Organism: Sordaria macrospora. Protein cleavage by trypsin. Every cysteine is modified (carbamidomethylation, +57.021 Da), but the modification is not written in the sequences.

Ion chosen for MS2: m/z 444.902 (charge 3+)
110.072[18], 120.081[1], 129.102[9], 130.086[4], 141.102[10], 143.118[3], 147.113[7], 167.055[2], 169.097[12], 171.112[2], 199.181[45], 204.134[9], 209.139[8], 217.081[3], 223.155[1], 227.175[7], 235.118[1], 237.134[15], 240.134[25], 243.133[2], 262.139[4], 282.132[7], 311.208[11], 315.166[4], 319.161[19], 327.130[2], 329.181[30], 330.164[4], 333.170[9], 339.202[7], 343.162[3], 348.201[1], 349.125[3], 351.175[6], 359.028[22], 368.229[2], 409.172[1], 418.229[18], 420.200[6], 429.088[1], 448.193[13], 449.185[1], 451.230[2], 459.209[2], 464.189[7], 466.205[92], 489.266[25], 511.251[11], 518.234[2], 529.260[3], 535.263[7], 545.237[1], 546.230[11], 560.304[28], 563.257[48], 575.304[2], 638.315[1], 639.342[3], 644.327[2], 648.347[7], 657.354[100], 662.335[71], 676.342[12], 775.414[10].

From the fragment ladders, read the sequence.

The precursor appears at m/z 444.902 with charge 3+; its neutral mass is 1331.684 Da.

y ladder, read from the C-terminal end, beginning with water plus a proton (19.018):
y1 147.113: +128.095 = K
y2 262.139: +115.026 = D
y3 319.161: +57.022 = G
y4 418.229: +99.068 = V
y5 489.266: +71.037 = A
y6 560.304: +71.038 = A
y7 657.354: +97.050 = P
From the final y ion to the whole peptide (MH+): 675.34 = a gap, left open

Reading from the N-terminal end, the b series starts at a proton (1.007):
b2 237.134: +236.127 = perhaps H + V (order unknown)
b3 351.175: +114.041 = N
b4 466.205: +115.030 = D
b5 563.257: +97.052 = P
b6 676.342: +113.085 = L/I

Result: <gap 236.127>NDPLPAAVGDK, incomplete where a mass is shown. I and L are not distinguished.

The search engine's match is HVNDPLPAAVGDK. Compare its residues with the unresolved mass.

The gap of 236.127 is HV, calculated 236.127.
Whole peptide: calculated 1331.683 Da, measured 1331.684.

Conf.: firm, 99%
Assigned peaks:
657.354: y7
466.205: b4
563.257: b5
329.181: y7^2
560.304: y6
489.266: y5
240.134: int(PAA)
319.161: y3
110.072: H immonium
418.229: y4
237.134: b2
448.193: b4-H2O
676.342: b6
169.097: int(PA)
511.251: int(PAAVGD)
546.230: b5-NH3
141.102: int(PA-CO)
333.170: b3-H2O
129.102: y1-H2O
209.139: a2
147.113: y1
535.263: a5
282.132: b5^2
648.347: a6
339.202: int(PAAV)
351.175: b3
130.086: y1-NH3
330.164: b6-NH3^2
262.139: y2
343.162: int(AVGD)
143.118: int(AV-CO)
639.342: y7-H2O
327.130: int(NDP)
171.112: int(AV)